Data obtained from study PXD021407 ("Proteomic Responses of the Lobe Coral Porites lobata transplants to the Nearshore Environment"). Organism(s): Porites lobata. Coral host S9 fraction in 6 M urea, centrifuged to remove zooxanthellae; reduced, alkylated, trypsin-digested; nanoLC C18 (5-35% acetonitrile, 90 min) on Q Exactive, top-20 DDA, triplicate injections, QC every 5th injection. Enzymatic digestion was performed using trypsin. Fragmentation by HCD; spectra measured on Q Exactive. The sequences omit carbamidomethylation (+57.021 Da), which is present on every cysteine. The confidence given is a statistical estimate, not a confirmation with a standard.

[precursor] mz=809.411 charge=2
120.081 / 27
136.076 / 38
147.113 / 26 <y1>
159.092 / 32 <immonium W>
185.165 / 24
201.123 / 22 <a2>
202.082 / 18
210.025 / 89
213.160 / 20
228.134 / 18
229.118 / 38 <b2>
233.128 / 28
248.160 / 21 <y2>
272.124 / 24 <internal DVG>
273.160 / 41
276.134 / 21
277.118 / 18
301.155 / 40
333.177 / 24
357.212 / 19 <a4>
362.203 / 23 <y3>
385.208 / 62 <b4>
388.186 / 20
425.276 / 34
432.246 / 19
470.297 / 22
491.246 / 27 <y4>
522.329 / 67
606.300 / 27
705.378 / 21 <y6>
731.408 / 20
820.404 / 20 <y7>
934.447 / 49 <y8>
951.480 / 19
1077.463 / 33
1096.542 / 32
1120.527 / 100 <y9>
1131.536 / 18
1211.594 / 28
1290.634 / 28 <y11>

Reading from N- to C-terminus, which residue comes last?
Lysine, i.e. K.

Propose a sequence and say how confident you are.
LDVGIWNDTIENTK
Reliability: very strong
Not ruled out: none

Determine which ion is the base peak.
At m/z 1120.527: y9, corresponding to the last 9 residues (WNDTIENTK), charge 1+.

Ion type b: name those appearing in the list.
b2 and b4.

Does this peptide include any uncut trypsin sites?
Missed sites: 0.